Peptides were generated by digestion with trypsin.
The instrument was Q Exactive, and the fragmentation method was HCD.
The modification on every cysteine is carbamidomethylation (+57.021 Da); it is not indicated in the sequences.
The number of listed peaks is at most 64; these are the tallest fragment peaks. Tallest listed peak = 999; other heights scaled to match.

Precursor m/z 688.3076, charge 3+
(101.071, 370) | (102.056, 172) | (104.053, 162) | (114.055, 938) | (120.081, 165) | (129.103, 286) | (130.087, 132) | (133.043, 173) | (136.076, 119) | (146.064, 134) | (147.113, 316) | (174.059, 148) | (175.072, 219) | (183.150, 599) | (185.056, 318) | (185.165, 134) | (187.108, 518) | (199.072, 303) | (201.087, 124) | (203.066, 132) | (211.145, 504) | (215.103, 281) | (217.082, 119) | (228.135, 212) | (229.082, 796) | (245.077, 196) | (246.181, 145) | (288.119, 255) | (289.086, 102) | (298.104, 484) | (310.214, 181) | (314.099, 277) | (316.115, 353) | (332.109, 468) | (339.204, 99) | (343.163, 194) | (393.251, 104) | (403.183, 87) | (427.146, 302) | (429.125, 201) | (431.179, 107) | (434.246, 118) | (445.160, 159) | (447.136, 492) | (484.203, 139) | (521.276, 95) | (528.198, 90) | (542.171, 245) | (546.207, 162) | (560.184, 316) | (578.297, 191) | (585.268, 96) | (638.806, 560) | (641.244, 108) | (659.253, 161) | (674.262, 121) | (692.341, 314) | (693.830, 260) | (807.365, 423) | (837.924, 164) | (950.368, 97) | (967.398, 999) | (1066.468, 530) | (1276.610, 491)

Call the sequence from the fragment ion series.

Precursor: m/z 688.3076; charge: 3+; neutral mass: 2061.901 Da.

Starting from water plus a proton (19.018), the y series reads from the C-terminus:
y1 147.113: +128.095 = K
y2 246.181: +99.068 = V
y4 434.246: +188.065 = a mass that would fit G + M, or S + T
y5 521.276: +87.030 = S
y6 578.297: +57.021 = G
y7 692.341: +114.044 = N
y8 807.365: +115.024 = D
y9 967.398: +160.033 = C(+57.02)
y10 1066.468: +99.070 = V
y12 1276.610: +210.142 = a mass that would fit L/I + P
Spacing between the final y ion and MH+: 786.30 = residues left unassigned

b series from the N-terminal end, starting value H+ (1.007):
b1 114.055: +113.048 = A with the terminal +42.01
b2 229.082: +115.027 = D
b3 316.115: +87.033 = S
b4 445.160: +129.045 = E
b5 560.184: +115.024 = D
b6 659.253: +99.069 = V

Between the cleavages of b 659.253 and y 1276.610, by the precursor mass: 128.05 = Q

Combined: (ac)-ADSEDVQ[210.142]VCDNGS[188.065]VK. These steps give only the mass of each gap.

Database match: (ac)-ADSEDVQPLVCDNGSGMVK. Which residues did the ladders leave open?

- PL: calculated 210.137, observed 210.142
- GM: calculated 188.062, observed 188.065
Whole peptide: calculated 2061.898 Da, measured 2061.901.

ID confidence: 0.99
Peak labels: y1 147.113, y2 246.181, y4 434.246, y5 521.276, y6 578.297, y7 692.341, y8 807.365, y9 967.398, y9++ 484.203, y10 1066.468, y12 1276.610, y12++ 638.806, b1 114.055, b2 229.082, b3 316.115, b4 445.160, b5 560.184, b6 659.253, y1-H2O 129.103, y1-NH3 130.087, y9-NH3 950.368, y13-H2O++ 693.830, b3-H2O 298.104, b4-H2O 427.146, b5-H2O 542.171, b6-H2O 641.244, a2 201.087, a3 288.119, int(DS-CO) 175.072, int(PL-CO) 183.150, int(DS-H2O) 185.056, int(DV-CO) 187.108, int(SE-H2O) 199.072, int(DS) 203.066, int(PL) 211.145, int(DV) 215.103, int(SE) 217.082, int(VQ) 228.135, int(ED) 245.077, int(PLV) 310.214, int(DSE-H2O) 314.099, int(DSE) 332.109, int(QPL) 339.204, int(DVQ) 343.163, int(SEDV) 431.179, int(DSED) 447.136, int(PLVCD) 585.268, imm(Q) 101.071, imm(E) 102.056, imm(M) 104.053, imm(C(cam)) 133.043